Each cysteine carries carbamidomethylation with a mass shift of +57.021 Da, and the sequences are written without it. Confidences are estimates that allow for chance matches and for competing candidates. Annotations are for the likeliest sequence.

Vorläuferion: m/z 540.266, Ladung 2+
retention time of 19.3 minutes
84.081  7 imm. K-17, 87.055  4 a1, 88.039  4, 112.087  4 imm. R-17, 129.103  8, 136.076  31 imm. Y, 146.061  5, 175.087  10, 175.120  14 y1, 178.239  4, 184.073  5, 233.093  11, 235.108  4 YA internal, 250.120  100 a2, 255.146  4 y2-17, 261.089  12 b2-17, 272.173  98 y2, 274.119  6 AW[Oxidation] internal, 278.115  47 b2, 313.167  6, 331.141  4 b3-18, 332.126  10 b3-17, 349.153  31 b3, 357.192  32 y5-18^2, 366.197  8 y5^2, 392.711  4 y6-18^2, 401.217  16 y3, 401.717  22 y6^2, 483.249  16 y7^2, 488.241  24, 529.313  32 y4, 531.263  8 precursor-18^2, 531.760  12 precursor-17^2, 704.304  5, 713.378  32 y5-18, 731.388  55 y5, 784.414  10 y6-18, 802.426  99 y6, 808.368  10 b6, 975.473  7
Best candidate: NYAW[Oxidation]KEPR 0.90
Calculated mass: 1078.5196 Da
Bonds covered: 7 of 7
Measured neutral mass: 1078.517 Da

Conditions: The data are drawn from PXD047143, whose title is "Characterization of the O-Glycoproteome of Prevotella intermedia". Taxonomy: Prevotella intermedia ATCC 25611 = DSM 20706. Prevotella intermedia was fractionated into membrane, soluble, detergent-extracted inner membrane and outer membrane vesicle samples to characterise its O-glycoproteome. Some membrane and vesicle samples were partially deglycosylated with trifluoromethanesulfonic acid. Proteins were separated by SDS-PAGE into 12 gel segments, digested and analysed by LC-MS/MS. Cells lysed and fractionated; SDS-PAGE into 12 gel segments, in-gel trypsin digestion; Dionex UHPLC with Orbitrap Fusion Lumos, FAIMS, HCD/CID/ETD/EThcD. Conditions of this sample: strain: ATCC 25611. The proteins underwent trypsin digestion. The spectra were recorded on Orbitrap Fusion Lumos.